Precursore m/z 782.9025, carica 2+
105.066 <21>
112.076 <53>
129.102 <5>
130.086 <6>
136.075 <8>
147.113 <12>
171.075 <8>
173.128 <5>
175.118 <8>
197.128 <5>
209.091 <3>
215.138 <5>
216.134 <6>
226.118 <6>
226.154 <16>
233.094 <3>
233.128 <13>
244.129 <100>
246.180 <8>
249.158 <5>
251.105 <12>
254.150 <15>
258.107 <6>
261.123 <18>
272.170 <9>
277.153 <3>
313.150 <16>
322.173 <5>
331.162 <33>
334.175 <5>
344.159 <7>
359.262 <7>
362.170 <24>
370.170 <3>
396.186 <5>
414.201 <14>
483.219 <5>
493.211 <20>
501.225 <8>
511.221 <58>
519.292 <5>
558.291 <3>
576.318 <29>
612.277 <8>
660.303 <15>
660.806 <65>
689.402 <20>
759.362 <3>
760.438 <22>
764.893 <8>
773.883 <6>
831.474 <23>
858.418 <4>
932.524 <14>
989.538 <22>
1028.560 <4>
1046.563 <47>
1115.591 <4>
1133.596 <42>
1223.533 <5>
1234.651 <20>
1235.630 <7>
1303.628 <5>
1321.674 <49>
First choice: SRSTSGGTAALGC(+57.02)LVK
How sure: 0.90
Calculated mass: 1563.8039 Da
Mass error: -8.6 ppm
Explained intensity: 45%
Cleavages seen: 14 of 15
Source protein: Immunoglobulin heavy constant gamma 3 (IGHG3, P01860)
Residues: 15-30
Observed mass: 1563.790 Da
Ion assignments: 147.11 is y1 | 246.18 is y2 | 359.26 is y3 | 519.29 is y4 | 576.32 is y5 | 689.40 is y6 | 760.44 is y7 | 831.47 is y8 | 932.52 is y9 | 989.54 is y10 | 1046.56 is y11 | 1133.60 is y12 | 1234.65 is y13 | 1321.67 is y14 | 129.10 is y1-H2O | 130.09 is y1-NH3 | 1028.56 is y11-H2O | 1115.59 is y12-H2O | 558.29 is y12-H2O²⁺ | 226.12 is int TAA-H2O | 244.13 is int TAA

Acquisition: Sampled organism(s): Homo sapiens. Sample conditions: material: colorectal tissue, microdissected cells (FFPE); clinical group: normal mucosa. Peptide fragmentation: HCD.